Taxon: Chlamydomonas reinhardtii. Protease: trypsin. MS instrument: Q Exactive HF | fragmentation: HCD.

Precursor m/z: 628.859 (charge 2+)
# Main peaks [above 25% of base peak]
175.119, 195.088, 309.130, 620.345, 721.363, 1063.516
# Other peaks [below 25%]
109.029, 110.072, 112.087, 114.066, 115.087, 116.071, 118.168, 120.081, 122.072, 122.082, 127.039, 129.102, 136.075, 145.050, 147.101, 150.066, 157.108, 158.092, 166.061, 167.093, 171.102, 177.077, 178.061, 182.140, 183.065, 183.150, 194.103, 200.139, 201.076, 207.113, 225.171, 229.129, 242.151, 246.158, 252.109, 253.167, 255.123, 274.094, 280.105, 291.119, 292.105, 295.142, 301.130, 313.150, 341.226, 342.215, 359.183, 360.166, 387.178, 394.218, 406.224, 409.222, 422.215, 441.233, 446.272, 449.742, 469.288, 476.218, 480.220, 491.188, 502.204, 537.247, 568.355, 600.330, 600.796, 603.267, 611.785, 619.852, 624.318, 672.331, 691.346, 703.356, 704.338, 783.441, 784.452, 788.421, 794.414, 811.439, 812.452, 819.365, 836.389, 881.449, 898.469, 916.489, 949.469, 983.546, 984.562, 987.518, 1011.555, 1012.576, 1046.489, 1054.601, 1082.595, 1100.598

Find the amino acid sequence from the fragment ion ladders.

Precursor neutral mass is 1255.703 Da (m/z 628.859, charge state 2+).

Reading from the C-terminal end, the y series starts at water plus a proton (19.018):
y1 175.119: +156.101 = R
y2 246.158: +71.039 = A
y4 446.272: +200.114 = a gap that could be L/I + S, or T + V
y(n) 788.421: +342.149 = an unread stretch
y(n) 916.489: +128.068 = Q
y(n) 987.518: +71.029 = A
y(n) 1100.598: +113.080 = L/I
Remainder from the last y ion to MH+: 156.11 = R

Beginning at a proton (1.007), read the b ions from the N-terminus:
b(n) 341.226: +340.219 = an unread stretch
b(n) 469.288: +128.062 = Q
b(n) 568.355: +99.067 = V
b(n) 811.439: +243.084 = a gap that could be D + Q, or E + N, or G + W
b(n) 898.469: +87.030 = S
b(n) 1011.555: +113.086 = L/I
b(n) 1082.595: +71.040 = A
Delta (MH+ - H2O - last b): 156.11 = R

Putting the steps together: RLAQV[243.084]SLAR. This is not a full sequence. Mass does not tell L from I, so L stands for either.

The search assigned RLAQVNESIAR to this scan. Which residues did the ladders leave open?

Gap 243.084 -> NE (243.086)
Total: 1255.700 Da calculated, 1255.703 Da from the precursor.

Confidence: 0.99
Annotated peaks: 112.087 is immonium R-NH3, 157.108 is y(1)-H2O, 158.092 is y(1)-NH3, 175.119 is y(1), 229.129 is y(2)-NH3, 246.158 is y(2), 253.167 is b(2)-NH3, 341.226 is b(3), 342.215 is y(3)-NH3, 406.224 is b(7)++, 441.233 is b(8)-NH3++, 446.272 is y(4), 449.742 is b(8)++, 469.288 is b(4), 568.355 is b(5), 619.852 is prec-H2O++, 620.345 is prec-NH3++, 672.331 is y(6)-NH3, 783.441 is a(7), 788.421 is y(7), 794.414 is b(7)-NH3, 811.439 is b(7), 881.449 is b(8)-NH3, 898.469 is b(8), 916.489 is y(8), 987.518 is y(9), 1011.555 is b(9), 1054.601 is a(10), 1082.595 is b(10), 1100.598 is y(10)
Apparently also in the isolation window: GHNIDPSQYAR (2+, m/z 629.30): 195.088 is b(2), 309.130 is b(3), 422.215 is b(4), 721.363 is y(6), 836.389 is y(7), 949.469 is y(8), 1063.516 is y(9)